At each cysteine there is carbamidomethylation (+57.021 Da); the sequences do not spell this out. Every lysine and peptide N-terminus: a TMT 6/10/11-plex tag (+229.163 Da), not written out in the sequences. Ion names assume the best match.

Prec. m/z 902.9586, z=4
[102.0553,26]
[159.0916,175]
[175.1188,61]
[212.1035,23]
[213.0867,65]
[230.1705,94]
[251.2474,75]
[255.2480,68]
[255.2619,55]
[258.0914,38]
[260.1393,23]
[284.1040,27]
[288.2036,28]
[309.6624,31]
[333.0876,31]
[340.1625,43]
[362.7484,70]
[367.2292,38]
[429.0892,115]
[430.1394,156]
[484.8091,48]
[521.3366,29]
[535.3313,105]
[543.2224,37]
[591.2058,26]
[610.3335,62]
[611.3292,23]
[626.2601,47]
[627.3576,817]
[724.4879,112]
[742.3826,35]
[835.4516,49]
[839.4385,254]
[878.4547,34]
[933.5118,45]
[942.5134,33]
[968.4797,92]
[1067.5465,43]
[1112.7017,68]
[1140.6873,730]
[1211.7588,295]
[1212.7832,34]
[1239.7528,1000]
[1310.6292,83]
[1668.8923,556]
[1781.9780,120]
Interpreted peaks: 175.1188: y1 +R, 288.2036: y2 +L, 627.3576: y5 +PNQ, 742.3826: y6 +D, 839.4385: y7 +P, 968.4797: y8 +E, 1067.5465: y9 +V, 1310.6292: y11 +NE, 367.2292: b1 +H, 724.4879: b2 +K, 362.7484: b2²⁺, 484.8091: b4²⁺ +PF, 535.3313: b5²⁺ +T, 1140.6873: b6 +A, 1239.7528: b7 +V, 1668.8923: b11, 1781.9780: b12 +L, 610.3335: y5-NH3, 933.5118: b13-NH3²⁺, 1112.7017: a6, 1211.7588: a7, 212.1035: internal PN, 213.0867: internal PD, 258.0914: internal PC, 333.0876: internal CGD, 340.1625: internal PNQ, 430.1394: internal PCGD, 543.2224: internal PCGDL, 102.0553: imm. E, 159.0916: imm. W, 230.1705: whole tag
Best match: HKPFTAVPCGDLTETWNEVEPDPNQLR (confidence 99%)
Precursor mass error: -2.3 ppm
Bond coverage: 16 of 26
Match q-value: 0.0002
From protein: Homogentisate 1,2-dioxygenase (A0A3Q2CKA6)
Residues: 70-96
Neutral mass: 3607.805 Da
Order taken from the database: P3-F4, P8-D11, T13-W16, N17-E18, P23-Q25

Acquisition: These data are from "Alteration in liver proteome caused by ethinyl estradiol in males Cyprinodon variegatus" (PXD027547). The analysed material came from Cyprinodon variegatus. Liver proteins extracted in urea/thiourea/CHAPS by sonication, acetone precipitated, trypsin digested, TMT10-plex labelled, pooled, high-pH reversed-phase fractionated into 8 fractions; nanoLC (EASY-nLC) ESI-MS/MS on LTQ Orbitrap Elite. Sample conditions: run type: fraction series; material: liver; sex: male; TMT mix: 5 ethinyl estradiol 100 ng/L pools and 5 solvent control (DMSO) pools; time: 7 days exposure. Proteins were digested with trypsin. Tandem mass spectra were obtained on LTQ Orbitrap Elite.